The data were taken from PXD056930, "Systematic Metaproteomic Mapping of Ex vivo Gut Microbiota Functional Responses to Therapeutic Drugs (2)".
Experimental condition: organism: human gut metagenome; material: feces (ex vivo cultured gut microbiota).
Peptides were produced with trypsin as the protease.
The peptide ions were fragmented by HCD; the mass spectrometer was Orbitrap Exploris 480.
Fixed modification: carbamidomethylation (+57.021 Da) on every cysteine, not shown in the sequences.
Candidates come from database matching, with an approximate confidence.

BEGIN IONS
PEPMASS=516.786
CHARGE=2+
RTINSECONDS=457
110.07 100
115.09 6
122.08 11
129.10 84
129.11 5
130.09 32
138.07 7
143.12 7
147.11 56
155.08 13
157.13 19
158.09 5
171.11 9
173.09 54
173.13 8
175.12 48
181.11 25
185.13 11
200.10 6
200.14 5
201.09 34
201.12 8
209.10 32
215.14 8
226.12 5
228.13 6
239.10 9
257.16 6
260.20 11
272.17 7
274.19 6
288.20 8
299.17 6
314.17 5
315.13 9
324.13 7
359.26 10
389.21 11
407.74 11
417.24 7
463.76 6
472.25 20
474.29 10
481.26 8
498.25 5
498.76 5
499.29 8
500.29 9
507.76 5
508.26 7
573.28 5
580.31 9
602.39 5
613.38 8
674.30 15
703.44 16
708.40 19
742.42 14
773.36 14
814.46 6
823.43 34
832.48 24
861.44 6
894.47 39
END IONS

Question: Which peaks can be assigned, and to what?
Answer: 147.11 y1 | 260.20 y2 | 359.26 y3 | 474.29 y4 | 602.39 y5 | 703.44 y6 | 832.48 y7 | 481.26 y8^2+ | 201.09 b2 | 674.30 b6 | 773.36 b7 | 129.10 y1-18 | 130.09 y1-17 | 814.46 y7-18 | 407.74 y7-18^2+ | 472.25 y8-18^2+ | 173.09 a2 | 508.26 parent-17^2+

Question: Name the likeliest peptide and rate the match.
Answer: {"AEETKDVLK": "fairly high, 90%"}

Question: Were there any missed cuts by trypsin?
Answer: 1, C-terminal to K5.

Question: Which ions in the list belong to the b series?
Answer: b2, b6 and b7.

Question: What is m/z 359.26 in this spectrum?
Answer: Ion: y3. m/z: 359.26. Corresponds to the last 3 residues (VLK), charge 1+.